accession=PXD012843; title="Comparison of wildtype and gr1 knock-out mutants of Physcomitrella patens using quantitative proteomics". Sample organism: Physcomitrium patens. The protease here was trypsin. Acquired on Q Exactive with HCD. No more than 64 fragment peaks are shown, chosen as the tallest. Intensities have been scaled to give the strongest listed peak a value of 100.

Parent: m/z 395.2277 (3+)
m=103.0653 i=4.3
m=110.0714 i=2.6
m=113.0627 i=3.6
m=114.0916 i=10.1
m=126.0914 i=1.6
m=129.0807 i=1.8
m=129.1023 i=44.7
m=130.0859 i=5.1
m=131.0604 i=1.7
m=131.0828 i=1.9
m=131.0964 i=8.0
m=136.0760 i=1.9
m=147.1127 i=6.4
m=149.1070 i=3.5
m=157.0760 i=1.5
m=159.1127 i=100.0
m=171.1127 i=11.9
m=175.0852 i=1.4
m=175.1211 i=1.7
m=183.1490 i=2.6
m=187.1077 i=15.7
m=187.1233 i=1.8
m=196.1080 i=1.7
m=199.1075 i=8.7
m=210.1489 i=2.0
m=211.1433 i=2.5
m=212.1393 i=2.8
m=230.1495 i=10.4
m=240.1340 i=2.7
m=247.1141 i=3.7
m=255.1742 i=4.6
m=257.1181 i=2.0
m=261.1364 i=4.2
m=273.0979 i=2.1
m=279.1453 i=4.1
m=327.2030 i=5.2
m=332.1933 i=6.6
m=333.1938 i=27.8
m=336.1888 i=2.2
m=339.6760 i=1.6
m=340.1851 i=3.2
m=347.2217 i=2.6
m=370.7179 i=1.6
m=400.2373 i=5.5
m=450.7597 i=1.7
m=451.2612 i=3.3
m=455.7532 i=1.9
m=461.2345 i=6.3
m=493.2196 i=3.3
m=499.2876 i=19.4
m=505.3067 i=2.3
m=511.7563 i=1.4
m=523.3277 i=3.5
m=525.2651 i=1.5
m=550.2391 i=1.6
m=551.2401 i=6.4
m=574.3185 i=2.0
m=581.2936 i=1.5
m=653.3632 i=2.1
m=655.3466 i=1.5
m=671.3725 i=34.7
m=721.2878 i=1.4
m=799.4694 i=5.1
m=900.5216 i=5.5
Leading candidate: SVPTKPIEGQK, 99%
Modified residues: none | Monoisotopic mass: 1182.6608 Da | Error: +0.4 ppm | Matched intensity: 76% | Observed mass: 1182.661 Da | Stretches of unproven order: S1-V2, G9-Q10
Assigned peaks:
y1-H2O	129.1023
y1-NH3	130.0859
y1	147.1127
a2	159.1127
internal PT-CO	171.1127
internal PI-CO	183.1490
b2	187.1077
internal PT	199.1075
internal PI	211.1433
internal TK-H2O	212.1393
internal TK	230.1495
internal PTK	327.2030
y3	332.1933
y9^3+	333.1938
y6^2+	336.1888
internal PIE	340.1851
y7^2+	400.2373
y8^2+	450.7597
y4	461.2345
y9^2+	499.2876
internal PIEGQ	525.2651
y5	574.3185
y6-H2O	653.3632
y6	671.3725
y7	799.4694
y8	900.5216